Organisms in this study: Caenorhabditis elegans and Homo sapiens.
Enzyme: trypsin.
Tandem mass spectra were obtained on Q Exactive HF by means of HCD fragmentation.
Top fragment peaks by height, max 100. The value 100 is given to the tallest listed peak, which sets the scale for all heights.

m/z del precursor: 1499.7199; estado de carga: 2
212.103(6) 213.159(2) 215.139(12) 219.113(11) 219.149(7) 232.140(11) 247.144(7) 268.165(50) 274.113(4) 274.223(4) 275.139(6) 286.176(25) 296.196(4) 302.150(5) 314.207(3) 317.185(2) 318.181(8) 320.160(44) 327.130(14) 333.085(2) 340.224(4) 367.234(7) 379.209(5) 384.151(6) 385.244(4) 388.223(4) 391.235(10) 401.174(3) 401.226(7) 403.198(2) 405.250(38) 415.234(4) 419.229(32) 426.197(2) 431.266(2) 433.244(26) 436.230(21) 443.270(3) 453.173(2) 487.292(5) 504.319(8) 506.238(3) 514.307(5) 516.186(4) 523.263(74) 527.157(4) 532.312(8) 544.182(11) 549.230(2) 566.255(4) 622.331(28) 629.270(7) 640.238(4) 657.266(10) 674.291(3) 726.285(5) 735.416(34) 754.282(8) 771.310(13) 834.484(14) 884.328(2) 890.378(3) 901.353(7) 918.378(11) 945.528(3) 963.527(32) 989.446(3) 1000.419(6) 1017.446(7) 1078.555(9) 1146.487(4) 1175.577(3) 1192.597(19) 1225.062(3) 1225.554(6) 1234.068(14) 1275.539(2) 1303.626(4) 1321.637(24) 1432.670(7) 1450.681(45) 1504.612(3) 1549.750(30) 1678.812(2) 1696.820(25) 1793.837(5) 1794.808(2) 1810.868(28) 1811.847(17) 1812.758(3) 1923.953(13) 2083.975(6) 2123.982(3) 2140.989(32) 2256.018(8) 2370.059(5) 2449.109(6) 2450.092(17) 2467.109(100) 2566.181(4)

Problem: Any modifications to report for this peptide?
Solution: The answer is yes: carbamidomethylation on C10.

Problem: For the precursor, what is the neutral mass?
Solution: 2997.425 Da, calculated as (m/z − 1.00728) × 2.

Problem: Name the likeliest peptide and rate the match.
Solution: {"ITAFVPNDGC(cam)LNFVEENDEVLVSGFGR": 0.99}

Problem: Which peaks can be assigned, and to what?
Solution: 232.140 (y2 +GR), 379.209 (y3 +F), 436.230 (y4 +G), 523.263 (y5 +S), 622.331 (y6 +V), 735.416 (y7 +L), 834.484 (y8 +V), 963.527 (y9 +E), 1078.555 (y10 +D), 1192.597 (y11 +N), 1321.637 (y12 +E), 1450.681 (y13 +E), 1549.750 (y14 +V), 1696.820 (y15 +F), 1810.868 (y16 +N), 1923.953 (y17 +L), 2083.975 (y18 +C(cam)), 2140.989 (y19 +G), 2256.018 (y20 +D), 2370.059 (y21 +N), 2467.109 (y22 +P), 1234.068 (y22^2), 2566.181 (y23 +V), 215.139 (b2 +IT), 286.176 (b3 +A), 433.244 (b4 +F), 532.312 (b5 +V), 506.238 (y5-NH3), 1175.577 (y11-NH3), 1303.626 (y12-H2O), 1678.812 (y15-H2O), 1793.837 (y16-NH3), 2123.982 (y19-NH3), 2449.109 (y22-H2O), 2450.092 (y22-NH3), 1225.062 (y22-H2O^2), 1225.554 (y22-NH3^2), 268.165 (b3-H2O), 415.234 (b4-H2O), 514.307 (b5-H2O), 405.250 (a4), 504.319 (a5), 212.103 (int(PN)), 213.159 (int(VL)), 219.113 (int(AF)), 219.149 (int(FV-CO)), 247.144 (int(FV)), 302.150 (int(TAF-H2O)), 318.181 (int(AFV)), 320.160 (int(TAF)), 327.130 (int(PND)), 333.085 (int(DGC(cam))), 384.151 (int(PNDG)), 419.229 (int(TAFV)), 426.197 (int(VPND)), 544.182 (int(PNDGC(cam))), 657.266 (int(PNDGC(cam)L))

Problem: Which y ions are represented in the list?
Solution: y2, y3, y4, y5, y6, y7, y8, y9, y10, y11, y12, y13, y14, y15, y16, y17, y18, y19, y20, y21, y22 and y23.